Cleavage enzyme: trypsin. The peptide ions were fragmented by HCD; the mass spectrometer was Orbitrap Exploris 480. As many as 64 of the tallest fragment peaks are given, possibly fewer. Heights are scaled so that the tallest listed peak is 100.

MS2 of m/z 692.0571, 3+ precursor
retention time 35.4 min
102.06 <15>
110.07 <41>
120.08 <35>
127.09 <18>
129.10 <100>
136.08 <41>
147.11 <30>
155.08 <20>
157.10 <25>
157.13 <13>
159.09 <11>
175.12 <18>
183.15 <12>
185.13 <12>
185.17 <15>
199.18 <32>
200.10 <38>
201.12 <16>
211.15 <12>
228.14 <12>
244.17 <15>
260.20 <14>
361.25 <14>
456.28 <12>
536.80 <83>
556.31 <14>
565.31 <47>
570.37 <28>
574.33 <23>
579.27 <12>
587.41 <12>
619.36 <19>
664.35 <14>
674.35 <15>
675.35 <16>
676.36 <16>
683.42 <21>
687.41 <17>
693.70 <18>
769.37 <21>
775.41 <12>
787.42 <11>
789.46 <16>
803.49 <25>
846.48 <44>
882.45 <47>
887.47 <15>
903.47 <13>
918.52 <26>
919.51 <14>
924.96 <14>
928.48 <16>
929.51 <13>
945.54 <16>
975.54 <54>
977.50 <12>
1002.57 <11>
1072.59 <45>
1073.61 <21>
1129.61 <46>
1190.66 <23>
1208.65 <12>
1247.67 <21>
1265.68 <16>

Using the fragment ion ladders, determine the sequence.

The precursor sits at m/z 692.0571 with charge 3+, so the neutral mass is 2073.149 Da.

In the y series, reading runs from the C-terminus and begins at water plus a proton (19.018):
y1 147.11: +128.09 = K
y2 260.20: +113.09 = L/I
y3 361.25: +101.05 = T
y5 587.41: +226.16 = maybe L/I + L/I
y7 803.49: +216.08 = a gap, perhaps C + L/I, or D + T, or E + S
y8 918.52: +115.03 = D
y9 975.54: +57.02 = G
y10 1072.59: +97.05 = P
y11 1129.61: +57.02 = G
The gap from the last y ion to the whole peptide (MH+) is 944.55, which corresponds to a gap, left open

b ladder from the N-terminus, baseline proton = 1.007:
b? 456.28: +455.27 = a gap, left open
b? 676.36: +220.08 = a gap, perhaps G + Y
b? 789.46: +113.10 = L/I
b? 846.48: +57.02 = G
b? 945.54: +99.06 = V
b? 1002.57: +57.03 = G

Partial sequence: [455.27][220.08]LGVGPGD[216.08][226.16]TLK. Any L could be I.

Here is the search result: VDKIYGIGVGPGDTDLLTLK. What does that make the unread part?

455.27 = VDKI (calculated 455.274)
220.08 = YG (calculated 220.085)
216.08 = TD (calculated 216.075)
226.16 = LL (calculated 226.168)
The whole peptide comes to 2073.136 Da, against 2073.149 measured.

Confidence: very high, 99%
Assigned peaks: y(1) = 147.11; y(2) = 260.20; y(3) = 361.25; y(5) = 587.41; y(7) = 803.49; y(8) = 918.52; y(9) = 975.54; y(10) = 1072.59; y(10)++ = 536.80; y(11) = 1129.61; y(11)++ = 565.31; b(4) = 456.28; b(6) = 676.36; b(7) = 789.46; b(8) = 846.48; b(9) = 945.54; b(10) = 1002.57; y(1)-H2O = 129.10; y(11)-H2O++ = 556.31; int(GIG) = 228.14; Y immonium = 136.08